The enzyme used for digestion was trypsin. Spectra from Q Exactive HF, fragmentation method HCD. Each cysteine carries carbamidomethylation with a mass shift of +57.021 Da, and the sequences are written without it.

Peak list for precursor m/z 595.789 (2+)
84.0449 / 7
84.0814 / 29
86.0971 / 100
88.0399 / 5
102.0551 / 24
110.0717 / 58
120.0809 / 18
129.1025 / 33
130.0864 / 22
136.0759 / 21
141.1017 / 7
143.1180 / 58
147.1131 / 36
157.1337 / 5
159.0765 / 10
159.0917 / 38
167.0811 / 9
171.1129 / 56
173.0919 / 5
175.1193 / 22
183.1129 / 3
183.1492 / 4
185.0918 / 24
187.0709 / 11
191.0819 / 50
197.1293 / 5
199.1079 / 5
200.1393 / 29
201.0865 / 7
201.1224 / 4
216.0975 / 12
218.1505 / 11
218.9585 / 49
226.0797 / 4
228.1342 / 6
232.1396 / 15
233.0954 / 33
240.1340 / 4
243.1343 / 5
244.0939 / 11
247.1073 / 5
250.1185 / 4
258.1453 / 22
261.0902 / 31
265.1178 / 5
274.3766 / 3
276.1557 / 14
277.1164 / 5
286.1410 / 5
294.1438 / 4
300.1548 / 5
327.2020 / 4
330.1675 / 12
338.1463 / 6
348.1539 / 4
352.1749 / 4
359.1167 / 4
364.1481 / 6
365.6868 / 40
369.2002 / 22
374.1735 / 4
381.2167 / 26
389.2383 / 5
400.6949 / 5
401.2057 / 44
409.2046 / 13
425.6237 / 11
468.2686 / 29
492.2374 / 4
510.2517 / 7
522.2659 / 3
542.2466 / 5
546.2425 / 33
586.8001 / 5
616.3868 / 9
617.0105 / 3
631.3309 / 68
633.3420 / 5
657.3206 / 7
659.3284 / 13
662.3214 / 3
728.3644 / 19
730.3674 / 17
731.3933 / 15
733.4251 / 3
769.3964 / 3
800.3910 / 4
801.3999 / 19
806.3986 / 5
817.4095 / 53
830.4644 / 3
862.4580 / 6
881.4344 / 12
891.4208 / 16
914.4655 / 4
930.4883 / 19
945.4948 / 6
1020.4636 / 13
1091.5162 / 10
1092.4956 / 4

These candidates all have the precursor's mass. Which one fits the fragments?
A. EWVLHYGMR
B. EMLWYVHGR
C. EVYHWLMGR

Answer: B (EMLWYVHGR). b and y ion matches: 1 for A, 10 for B and 2 for C.

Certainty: 90%
Marked peaks: 175.1193 y1 +R; 232.1396 y2 +G; 369.2002 y3 +H; 468.2686 y4 +V; 631.3309 y5 +Y; 817.4095 y6 +W; 409.2046 y6²⁺; 930.4883 y7 +L; 261.0902 b2 +EM; 374.1735 b3 +L; 352.1749 y3-NH3; 800.3910 y6-NH3; 400.6949 y6-NH3²⁺; 542.2466 b4-H2O; 102.0551 a1; 233.0954 a2; 84.0449 imm. E-H2O; 86.0971 imm. L/I; 110.0717 imm. H; 136.0759 imm. Y; 159.0917 imm. W